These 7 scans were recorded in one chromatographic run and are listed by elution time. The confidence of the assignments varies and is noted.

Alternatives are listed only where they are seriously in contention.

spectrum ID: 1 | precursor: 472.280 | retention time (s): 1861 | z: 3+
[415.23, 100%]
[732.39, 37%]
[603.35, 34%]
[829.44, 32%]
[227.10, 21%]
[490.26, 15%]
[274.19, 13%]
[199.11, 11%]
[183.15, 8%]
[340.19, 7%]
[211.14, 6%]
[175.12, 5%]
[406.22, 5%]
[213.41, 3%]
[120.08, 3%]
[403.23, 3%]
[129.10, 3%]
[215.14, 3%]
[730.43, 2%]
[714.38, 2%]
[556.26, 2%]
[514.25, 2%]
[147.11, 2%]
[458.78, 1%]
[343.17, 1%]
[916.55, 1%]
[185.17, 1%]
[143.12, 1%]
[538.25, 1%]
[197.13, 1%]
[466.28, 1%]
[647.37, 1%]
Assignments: 147.11 y1 +K, 647.37 y5, 916.55 y8 +GVI, 458.78 y8++, 129.10 y1-H2O, 466.28 parent-H2O+++
ID: QTVAVGVIK[Carbamidomethyl]SVEK
Posterior probability: 0.20
Could also be: QTVAVGVIKSVE[Carbamidomethyl]K (0.15)
The fragments leave the site open.
Neutral mass: 1413.818 Da

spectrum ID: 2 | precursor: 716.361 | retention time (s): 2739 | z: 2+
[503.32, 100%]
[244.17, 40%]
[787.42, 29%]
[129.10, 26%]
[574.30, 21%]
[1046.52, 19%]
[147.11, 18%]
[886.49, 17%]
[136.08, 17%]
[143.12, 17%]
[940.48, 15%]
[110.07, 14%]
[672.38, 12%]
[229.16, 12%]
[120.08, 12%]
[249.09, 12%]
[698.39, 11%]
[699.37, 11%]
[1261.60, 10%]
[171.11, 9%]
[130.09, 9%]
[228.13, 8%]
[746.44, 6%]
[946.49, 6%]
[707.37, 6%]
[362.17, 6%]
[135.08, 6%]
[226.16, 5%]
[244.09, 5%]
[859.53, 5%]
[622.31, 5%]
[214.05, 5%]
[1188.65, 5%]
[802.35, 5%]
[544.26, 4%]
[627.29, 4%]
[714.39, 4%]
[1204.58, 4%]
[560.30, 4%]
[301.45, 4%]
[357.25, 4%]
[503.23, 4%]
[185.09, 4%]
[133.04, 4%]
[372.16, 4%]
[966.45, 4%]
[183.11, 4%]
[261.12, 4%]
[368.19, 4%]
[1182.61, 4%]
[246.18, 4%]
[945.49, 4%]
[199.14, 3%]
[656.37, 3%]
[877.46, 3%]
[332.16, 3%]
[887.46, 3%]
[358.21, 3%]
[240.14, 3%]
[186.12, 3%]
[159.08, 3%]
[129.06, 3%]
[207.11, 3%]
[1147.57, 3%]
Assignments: 147.11 y1 +K, 244.17 y2 +P, 357.25 y3 +I, 574.30 y5 +GC[Carbamidomethyl], 787.42 y7 +NV, 886.49 y8 +V, 1046.52 y9 +C[Carbamidomethyl], 1147.57 y10 +T, 1204.58 y11 +G, 1261.60 y12 +G, 171.11 b2 +GL, 228.13 b3 +G, 129.10 y1-H2O, 130.09 y1-NH3, 226.16 y2-H2O, 622.31 y12-H2O++, 368.19 b5-H2O, 627.29 b7-H2O, 143.12 a2, 707.37 parent-H2O++, 133.04 Imm-C(cam)
ID: GLGGTC[Carbamidomethyl]VNVGC[Carbamidomethyl]IPK
Posterior probability: 0.99
Neutral mass: 1430.707 Da

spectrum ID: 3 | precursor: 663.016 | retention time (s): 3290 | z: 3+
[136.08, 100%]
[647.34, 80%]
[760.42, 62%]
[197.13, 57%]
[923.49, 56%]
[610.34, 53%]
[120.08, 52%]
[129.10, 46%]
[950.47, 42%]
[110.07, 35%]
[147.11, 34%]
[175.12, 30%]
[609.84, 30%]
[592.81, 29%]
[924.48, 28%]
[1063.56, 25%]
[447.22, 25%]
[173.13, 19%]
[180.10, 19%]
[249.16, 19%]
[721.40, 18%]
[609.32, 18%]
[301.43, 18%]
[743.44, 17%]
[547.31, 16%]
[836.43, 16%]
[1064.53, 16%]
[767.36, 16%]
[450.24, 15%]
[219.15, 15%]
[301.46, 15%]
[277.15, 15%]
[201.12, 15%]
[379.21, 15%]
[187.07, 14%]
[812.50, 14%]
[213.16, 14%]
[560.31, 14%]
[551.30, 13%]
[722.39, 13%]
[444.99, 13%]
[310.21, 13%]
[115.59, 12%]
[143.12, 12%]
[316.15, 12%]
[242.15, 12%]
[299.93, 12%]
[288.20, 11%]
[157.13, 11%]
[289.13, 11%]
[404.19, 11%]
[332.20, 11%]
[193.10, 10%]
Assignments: 147.11 y1 +K, 332.20 y3 +NA, 447.22 y4 +D, 560.31 y5 +I, 647.34 y6 +S, 760.42 y7 +L, 923.49 y8 +Y, 547.31 y10++ +GI, 242.15 b2 +IQ, 379.21 b3 +H, 450.24 b4 +A, 551.30 b5 +T, 721.40 b7 +GL, 836.43 b8 +N[Deamidated], 950.47 b10 +GG, 1063.56 b11 +I, 129.10 y1-H2O, 201.12 y2-NH3, 249.16 internal IY-CO, 277.15 internal IY, 110.07 Imm-H, 136.08 Imm-Y
ID: IQHATGLN[Deamidated]GGIYLSIDNAK isolated at M+1
Posterior probability: 0.90
Neutral mass: 1986.026 Da (M+1 peak)

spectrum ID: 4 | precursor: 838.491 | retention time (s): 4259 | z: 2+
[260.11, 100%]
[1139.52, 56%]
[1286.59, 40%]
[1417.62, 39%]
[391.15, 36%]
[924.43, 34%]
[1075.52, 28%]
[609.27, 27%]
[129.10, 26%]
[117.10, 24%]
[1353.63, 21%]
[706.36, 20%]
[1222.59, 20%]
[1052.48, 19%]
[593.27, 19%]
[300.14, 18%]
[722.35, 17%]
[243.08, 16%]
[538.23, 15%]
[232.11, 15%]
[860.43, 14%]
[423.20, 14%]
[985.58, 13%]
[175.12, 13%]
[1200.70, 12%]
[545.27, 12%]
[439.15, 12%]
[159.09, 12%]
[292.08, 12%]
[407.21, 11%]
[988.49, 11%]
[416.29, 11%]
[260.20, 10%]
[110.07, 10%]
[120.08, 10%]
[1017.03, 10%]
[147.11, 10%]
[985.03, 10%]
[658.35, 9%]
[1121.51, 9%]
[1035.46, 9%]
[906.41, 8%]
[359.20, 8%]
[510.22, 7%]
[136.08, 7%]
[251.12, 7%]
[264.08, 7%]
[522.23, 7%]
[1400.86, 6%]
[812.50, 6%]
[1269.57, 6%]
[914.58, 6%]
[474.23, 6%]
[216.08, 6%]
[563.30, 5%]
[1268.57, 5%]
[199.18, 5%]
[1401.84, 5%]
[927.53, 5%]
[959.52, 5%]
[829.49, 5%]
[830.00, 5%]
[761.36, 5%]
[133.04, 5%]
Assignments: 147.11 y1 +K, 260.20 y2 +L, 416.29 y4 +GV, 914.58 y9, 1200.70 y12 +SQA, 129.10 y1-H2O, 829.49 parent-H2O++, 120.08 Imm-F
ID: KFSISQATAQVVGVLK
Posterior probability: 0.80
Neutral mass: 1674.967 Da

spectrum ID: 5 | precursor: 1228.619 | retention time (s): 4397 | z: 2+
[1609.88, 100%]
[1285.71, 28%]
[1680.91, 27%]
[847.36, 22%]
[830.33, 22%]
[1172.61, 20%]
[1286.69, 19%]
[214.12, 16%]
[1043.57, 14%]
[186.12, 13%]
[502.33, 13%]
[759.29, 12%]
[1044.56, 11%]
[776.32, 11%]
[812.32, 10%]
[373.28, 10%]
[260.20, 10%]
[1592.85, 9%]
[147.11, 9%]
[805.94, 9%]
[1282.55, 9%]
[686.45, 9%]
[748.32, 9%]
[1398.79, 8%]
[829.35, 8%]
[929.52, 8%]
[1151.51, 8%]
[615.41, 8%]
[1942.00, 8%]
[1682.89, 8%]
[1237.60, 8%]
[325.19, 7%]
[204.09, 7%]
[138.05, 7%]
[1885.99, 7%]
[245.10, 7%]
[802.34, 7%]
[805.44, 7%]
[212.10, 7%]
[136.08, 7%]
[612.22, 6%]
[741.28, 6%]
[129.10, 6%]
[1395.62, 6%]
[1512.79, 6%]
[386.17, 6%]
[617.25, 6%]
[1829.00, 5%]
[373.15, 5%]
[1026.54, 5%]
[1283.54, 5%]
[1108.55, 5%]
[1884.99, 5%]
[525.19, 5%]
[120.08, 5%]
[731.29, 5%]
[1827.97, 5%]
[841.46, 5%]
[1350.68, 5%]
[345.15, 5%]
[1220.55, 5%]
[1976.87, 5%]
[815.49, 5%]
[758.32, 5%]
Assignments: 147.11 y1 +K, 260.20 y2 +L, 373.28 y3 +L, 502.33 y4 +E, 615.41 y5 +L, 686.45 y6 +A, 815.49 y7 +E, 929.52 y8 +N, 1043.57 y9 +N, 1172.61 y10 +E, 1285.71 y11 +L, 1398.79 y12 +I, 1609.88 y14 +PN, 805.44 y14++, 1680.91 y15 +A, 1827.97 y16 +F, 1884.99 y17 +G, 1942.00 y18 +G, 214.12 b2 +NV, 386.17 b4 +GD, 776.32 b8, 847.36 b9 +A, 129.10 y1-H2O, 1026.54 y9-NH3, 1592.85 y14-NH3, 612.22 b7-NH3, 758.32 b8-H2O, 759.29 b8-NH3, 829.35 b9-H2O, 830.33 b9-NH3, 186.12 a2, 748.32 a8, 212.10 internal PN, 325.19 internal PNI, 120.08 Imm-F, 805.94 y14++ isotope, 1885.99 y17 isotope
ID: NVGDEGGFAPNILENNEALELLK
Posterior probability: 0.99
Neutral mass: 2455.223 Da

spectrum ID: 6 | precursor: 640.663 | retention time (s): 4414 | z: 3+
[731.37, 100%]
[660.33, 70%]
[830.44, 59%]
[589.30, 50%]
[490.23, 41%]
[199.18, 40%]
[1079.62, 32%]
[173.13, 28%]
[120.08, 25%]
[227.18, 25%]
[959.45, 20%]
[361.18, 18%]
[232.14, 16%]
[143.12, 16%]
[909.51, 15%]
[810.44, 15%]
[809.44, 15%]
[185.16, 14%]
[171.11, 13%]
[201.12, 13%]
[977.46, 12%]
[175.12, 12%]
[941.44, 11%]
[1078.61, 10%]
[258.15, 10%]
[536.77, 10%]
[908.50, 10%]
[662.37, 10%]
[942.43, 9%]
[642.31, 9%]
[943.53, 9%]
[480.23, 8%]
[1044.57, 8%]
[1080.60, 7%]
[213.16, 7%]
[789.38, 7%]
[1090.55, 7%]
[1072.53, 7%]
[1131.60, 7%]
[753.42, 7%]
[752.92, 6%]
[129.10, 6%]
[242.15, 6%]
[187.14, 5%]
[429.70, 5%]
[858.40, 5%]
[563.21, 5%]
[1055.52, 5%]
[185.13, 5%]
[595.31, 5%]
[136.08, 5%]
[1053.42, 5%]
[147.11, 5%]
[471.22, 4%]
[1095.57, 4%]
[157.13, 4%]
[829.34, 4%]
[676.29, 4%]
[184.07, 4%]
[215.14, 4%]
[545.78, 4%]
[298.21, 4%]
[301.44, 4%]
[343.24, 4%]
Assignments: 175.12 y1 +R, 232.14 y2 +G, 361.18 y3 +E, 490.23 y4 +E, 589.30 y5 +V, 660.33 y6 +A, 731.37 y7 +A, 830.44 y8 +V, 1044.57 y10 +TI, 1131.60 y11 +S, 227.18 b2 +IL, 298.21 b3 +A, 642.31 b6 +DDN, 789.38 b7 +F, 977.46 b9 +ST, 1090.55 b10 +I, 858.40 b8-H2O, 959.45 b9-H2O, 1072.53 b10-H2O, 199.18 a2, 143.12 internal VA-CO, 157.13 internal LA-CO, 171.11 internal VA, 185.13 internal LA, 185.16 internal IV-CO, 187.14 internal TI-CO, 213.16 internal IV, 215.14 internal TI, 242.15 internal VAA, 120.08 Imm-F
ID: ILADDNFSTIVAAVEEGR
Posterior probability: 0.99
Neutral mass: 1918.967 Da

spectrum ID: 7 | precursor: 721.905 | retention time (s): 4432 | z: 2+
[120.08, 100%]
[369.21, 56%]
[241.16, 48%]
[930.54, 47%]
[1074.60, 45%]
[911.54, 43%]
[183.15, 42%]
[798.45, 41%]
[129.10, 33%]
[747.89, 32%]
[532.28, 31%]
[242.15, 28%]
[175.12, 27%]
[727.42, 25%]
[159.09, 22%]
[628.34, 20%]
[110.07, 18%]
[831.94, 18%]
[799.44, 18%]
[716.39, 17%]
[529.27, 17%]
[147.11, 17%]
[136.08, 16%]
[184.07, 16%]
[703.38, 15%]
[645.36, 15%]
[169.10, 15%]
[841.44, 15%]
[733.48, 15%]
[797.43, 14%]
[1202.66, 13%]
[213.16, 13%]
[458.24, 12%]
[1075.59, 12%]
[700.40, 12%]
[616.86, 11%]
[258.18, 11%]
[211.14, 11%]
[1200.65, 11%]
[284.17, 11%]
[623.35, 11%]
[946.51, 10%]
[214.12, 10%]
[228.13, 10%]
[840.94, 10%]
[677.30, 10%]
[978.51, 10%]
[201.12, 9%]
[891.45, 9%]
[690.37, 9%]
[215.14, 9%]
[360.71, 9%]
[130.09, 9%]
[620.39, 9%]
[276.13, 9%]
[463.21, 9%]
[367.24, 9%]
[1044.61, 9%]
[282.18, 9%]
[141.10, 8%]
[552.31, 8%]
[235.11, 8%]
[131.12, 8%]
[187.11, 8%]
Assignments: 147.11 y1 +K, 284.17 y2 +H, 458.24 y4 +SS, 529.27 y5 +A, 628.34 y6 +V, 727.42 y7 +V, 798.45 y8 +A, 911.54 y9 +L, 1074.60 y10 +Y, 1202.66 y11 +Q, 241.16 b2 +[Formyl]-VI, 369.21 b3 +Q, 532.28 b4 +Y, 645.36 b5 +L, 716.39 b6 +A, 129.10 y1-H2O, 130.09 y1-NH3, 213.16 a2, 110.07 Imm-H, 136.08 Imm-Y
ID: [Formyl]-VIQYLAVVASSHK
Posterior probability: 0.90
Neutral mass: 1441.795 Da

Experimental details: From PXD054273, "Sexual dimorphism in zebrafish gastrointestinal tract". Sample species: Danio rerio. GI tract homogenized in 1% SDS with sonication; proteins run ~2 cm into 12% SDS-PAGE, in-gel reduction, alkylation and trypsin digestion; peptides extracted with formic acid/acetonitrile; label-free LC-MS/MS on Q Exactive HF. The sample: material: gastrointestinal tract. Digest: trypsin. Instrument: Q Exactive HF; fragmentation: HCD.